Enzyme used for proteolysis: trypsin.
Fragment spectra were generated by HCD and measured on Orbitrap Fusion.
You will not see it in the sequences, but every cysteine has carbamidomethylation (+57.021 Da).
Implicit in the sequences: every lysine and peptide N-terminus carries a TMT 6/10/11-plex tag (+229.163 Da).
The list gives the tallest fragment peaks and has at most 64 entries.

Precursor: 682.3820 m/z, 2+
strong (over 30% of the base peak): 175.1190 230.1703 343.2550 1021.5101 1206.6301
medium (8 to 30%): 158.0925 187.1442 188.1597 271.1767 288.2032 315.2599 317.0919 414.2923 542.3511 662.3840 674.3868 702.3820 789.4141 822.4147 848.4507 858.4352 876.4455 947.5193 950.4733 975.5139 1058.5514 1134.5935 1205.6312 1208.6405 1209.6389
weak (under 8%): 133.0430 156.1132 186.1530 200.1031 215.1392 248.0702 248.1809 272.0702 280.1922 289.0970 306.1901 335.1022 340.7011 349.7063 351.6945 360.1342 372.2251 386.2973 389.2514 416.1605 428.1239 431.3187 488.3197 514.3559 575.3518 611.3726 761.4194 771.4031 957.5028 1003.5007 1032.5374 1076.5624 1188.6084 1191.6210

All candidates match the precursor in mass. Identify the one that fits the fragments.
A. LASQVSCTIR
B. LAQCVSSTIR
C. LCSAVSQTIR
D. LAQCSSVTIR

Best fit: D

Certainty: 99%
Annotated peaks: 133.0430 [Imm-C(cam)]; 158.0925 [y1-NH3]; 175.1190 [y1]; 187.1442 [internal TI-CO]; 200.1031 [internal AQ]; 215.1392 [internal TI]; 230.1703 [intact tag]; 248.0702 [internal CS]; 271.1767 [y2-NH3]; 288.2032 [y2]; 289.0970 [internal QC]; 315.2599 [a1]; 317.0919 [internal CSS-H2O]; 335.1022 [internal CSS]; 343.2550 [b1]; 360.1342 [internal AQC]; 372.2251 [y3-NH3]; 386.2973 [a2]; 389.2514 [y3]; 414.2923 [b2]; 488.3197 [y4]; 514.3559 [a3]; 542.3511 [b3]; 575.3518 [y5]; 662.3840 [y6]; 674.3868 [a4]; 702.3820 [b4]; 761.4194 [a5]; 771.4031 [b5-H2O]; 789.4141 [b5]; 822.4147 [y7]; 848.4507 [a6]; 858.4352 [b6-H2O]; 876.4455 [b6]; 947.5193 [a7]; 950.4733 [y8]; 957.5028 [b7-H2O]; 975.5139 [b7]; 1003.5007 [y9-H2O]; 1021.5101 [y9]; 1058.5514 [b8-H2O]; 1076.5624 [b8]